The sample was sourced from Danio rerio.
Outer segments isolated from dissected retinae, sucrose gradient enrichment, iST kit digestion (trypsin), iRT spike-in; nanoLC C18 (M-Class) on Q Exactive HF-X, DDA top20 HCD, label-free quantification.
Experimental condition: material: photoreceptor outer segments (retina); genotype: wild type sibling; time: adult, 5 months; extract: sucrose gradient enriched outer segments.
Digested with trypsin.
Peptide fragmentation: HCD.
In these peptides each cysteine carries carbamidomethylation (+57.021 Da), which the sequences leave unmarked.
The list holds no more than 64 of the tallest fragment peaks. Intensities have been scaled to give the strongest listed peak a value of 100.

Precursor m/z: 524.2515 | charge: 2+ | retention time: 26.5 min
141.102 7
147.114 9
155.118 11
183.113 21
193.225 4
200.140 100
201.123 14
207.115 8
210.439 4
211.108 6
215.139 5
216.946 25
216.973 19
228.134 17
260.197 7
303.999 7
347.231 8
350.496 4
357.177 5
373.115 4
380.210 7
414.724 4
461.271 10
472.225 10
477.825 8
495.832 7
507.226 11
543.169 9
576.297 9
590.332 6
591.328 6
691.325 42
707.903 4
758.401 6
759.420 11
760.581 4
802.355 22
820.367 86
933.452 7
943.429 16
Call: NLEDDNSLK (confidence 99%)
Mods: none
Explained intensity: 64%
Taxon: Danio rerio
Order not fixed by the main ion series: none
Annotated peaks:
ion	m/z
y1+	147.114
int. SL-H2O	183.113
a2+	200.140
int. SL	201.123
b2-NH3+	211.108
b2+	228.134
y2+	260.197
y3+	347.231
b3+	357.177
y4+	461.271
y5+	576.297
y6+	691.325
y7-H2O+	802.355
y7+	820.367
y8+	933.452